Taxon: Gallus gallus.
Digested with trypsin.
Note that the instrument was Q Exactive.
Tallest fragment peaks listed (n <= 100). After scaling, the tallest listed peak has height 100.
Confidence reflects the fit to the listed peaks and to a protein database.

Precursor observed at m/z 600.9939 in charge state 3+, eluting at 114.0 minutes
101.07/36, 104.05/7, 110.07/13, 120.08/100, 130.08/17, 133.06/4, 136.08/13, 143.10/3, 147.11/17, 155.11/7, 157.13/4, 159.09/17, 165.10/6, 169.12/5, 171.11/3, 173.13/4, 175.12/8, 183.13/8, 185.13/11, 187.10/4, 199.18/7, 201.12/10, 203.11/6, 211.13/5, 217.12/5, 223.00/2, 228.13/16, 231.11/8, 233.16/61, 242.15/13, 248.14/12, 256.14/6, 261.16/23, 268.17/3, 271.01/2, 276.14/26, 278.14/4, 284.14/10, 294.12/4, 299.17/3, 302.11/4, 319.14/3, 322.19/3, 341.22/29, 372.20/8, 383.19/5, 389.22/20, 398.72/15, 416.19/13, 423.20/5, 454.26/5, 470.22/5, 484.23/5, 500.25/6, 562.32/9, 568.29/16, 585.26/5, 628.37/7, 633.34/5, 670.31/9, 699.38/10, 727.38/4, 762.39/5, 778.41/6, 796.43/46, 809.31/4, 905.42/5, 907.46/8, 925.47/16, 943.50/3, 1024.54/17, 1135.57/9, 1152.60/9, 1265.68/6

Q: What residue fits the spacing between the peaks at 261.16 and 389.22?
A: Between the peaks lies a gap of 128.06, matching glutamine (Q), for which the residue mass is 128.06.

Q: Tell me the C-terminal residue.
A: Lysine, i.e. K.

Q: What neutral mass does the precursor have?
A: 1799.960 Da; that is (m/z − 1.00728) times 3.

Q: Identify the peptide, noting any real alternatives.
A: LFQFLQVEPHNTLSK
Posterior probability: 99%

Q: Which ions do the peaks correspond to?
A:
101.07: imm(Q)
110.07: imm(H)
120.08: imm(F)
147.11: y1
217.12: y2-NH3
228.13: QV internal
233.16: a2
242.15: LQ internal
248.14: FQ-CO internal
261.16: b2
276.14: FQ internal
341.22: LQV internal
389.22: b3
398.72: y7++
423.20: FQF internal
562.32: y5
568.29: y10-NH3++
633.34: y11++
699.38: y6
762.39: y13-NH3++
778.41: y7-H2O
796.43: y7
907.46: y8-H2O
925.47: y8
1024.54: y9
1135.57: y10-NH3
1152.60: y10
1265.68: y11

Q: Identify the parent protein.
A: Enhancer of mRNA-decapping protein 4 (EDC4, A0A1D5P1Q3), residues 1371 to 1385.

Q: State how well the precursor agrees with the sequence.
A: The theoretical value, m/z 600.9929, yields a relative error of +1.6 ppm.

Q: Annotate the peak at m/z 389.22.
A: It is b3 at m/z 389.22: the first 3 residues (LFQ), charge 1+.

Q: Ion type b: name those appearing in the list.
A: b2 and b3.